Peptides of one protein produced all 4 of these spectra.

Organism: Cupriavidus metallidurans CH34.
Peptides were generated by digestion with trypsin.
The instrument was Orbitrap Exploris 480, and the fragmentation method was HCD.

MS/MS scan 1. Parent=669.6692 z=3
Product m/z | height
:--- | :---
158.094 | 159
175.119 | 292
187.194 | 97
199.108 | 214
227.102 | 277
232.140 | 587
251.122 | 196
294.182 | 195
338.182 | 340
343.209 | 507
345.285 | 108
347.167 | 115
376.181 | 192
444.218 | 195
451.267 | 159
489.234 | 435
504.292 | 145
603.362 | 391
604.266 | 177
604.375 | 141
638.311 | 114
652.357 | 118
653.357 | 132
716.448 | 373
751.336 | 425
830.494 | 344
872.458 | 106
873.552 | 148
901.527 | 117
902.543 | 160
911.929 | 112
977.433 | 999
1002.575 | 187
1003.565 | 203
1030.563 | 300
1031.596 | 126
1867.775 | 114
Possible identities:
#1 RAYIVLNAEPEFDAADGR (99%)
Fragment annotation:
y1-NH3: 158.09
y1: 175.12
int(EP-CO): 199.11
int(EP): 227.10
y2: 232.14
y3: 347.17
b8^2+: 451.27
y5: 489.23
b4: 504.29
b5: 603.36
y6: 604.27
b6: 716.45
y7: 751.34
b7: 830.49
b8: 901.53
y9: 977.43
a9: 1002.58
b9: 1030.56

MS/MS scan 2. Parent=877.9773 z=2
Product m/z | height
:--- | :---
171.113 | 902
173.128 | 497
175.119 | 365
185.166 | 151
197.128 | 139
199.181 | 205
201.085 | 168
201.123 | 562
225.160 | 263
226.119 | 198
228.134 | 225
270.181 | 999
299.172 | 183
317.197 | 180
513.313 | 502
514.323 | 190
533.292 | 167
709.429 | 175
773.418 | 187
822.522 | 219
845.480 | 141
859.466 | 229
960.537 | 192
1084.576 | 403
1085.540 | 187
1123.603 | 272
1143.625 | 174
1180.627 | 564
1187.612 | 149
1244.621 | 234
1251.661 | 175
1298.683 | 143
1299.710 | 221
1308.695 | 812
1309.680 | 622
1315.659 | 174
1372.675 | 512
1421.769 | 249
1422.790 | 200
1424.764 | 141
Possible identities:
#1 VAVIGAGGEDLLM[Oxidation]PVAAR (99%)
Fragment annotation:
b2: 171.11
y1: 175.12
b3: 270.18
int(IGAG): 299.17
y3: 317.20
y5: 513.31
y8-CH4SO: 822.52
y11-CH4SO: 1123.60
y12-CH4SO: 1180.63
y11: 1187.61
y12: 1244.62
y13-CH4SO: 1251.66
y14-CH4SO: 1308.70
y13: 1315.66
y14: 1372.68
y15-CH4SO: 1421.77

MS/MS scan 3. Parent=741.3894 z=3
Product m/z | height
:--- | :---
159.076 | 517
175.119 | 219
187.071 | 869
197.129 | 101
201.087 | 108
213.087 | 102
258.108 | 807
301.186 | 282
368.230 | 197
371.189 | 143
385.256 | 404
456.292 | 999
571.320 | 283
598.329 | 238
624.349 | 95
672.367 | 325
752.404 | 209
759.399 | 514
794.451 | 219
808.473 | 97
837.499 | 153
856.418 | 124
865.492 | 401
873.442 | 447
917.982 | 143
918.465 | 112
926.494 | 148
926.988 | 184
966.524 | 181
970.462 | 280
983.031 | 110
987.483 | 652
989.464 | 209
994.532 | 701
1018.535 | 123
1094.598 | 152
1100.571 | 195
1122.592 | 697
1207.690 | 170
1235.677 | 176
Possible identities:
#1 DAALARPVAEQLNNSTDAPIR (99%)
Fragment annotation:
a2: 159.08
y1: 175.12
b2: 187.07
int(PV): 197.13
int(AE): 201.09
b3: 258.11
y3-NH3: 368.23
b4: 371.19
y3: 385.26
y4: 456.29
y5: 571.32
b6: 598.33
y6: 672.37
y7: 759.40
b8: 794.45
a9: 837.50
y8-NH3: 856.42
b9: 865.49
y8: 873.44
y17-NH3^2+: 917.98
y17^2+: 926.49
y17^2+ isotope: 926.99
y9-NH3: 970.46
y18^2+: 983.03
y9: 987.48
b10: 994.53
y19^2+: 1018.54
a11: 1094.60
y10: 1100.57
b11: 1122.59
b12: 1235.68

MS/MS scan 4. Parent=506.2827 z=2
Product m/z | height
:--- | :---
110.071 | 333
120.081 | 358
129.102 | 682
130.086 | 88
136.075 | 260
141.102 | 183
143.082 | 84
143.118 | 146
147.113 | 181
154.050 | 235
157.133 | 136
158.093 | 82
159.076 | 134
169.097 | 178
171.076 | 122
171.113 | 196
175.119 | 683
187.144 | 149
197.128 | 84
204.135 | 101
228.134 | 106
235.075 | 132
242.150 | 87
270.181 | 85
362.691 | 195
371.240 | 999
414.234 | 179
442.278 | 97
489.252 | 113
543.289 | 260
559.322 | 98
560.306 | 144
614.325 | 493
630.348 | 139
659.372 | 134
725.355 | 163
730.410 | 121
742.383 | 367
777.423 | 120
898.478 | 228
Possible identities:
#1 LGVQAGDPVR (99%)
Fragment annotation:
a2: 143.12
y1-NH3: 158.09
b2: 171.11
y1: 175.12
int(PV): 197.13
int(VQ): 228.13
b3: 270.18
y7-H2O^2+: 362.69
y3: 371.24
y5: 543.29
y6: 614.33
y7-NH3: 725.36
y7: 742.38
y9: 898.48

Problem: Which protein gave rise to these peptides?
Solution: NADH-quinone oxidoreductase (nuoG, Q1LPV7).

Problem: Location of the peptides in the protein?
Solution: VAVIGAGGEDLLMPVAAR (401-418), RAYIVLNAEPEFDAADGR (538-555), DAALARPVAEQLNNSTDAPIR (647-667), LGVQAGDPVR (719-728).

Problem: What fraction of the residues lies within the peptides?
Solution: Covered residues: 67/790 (8%).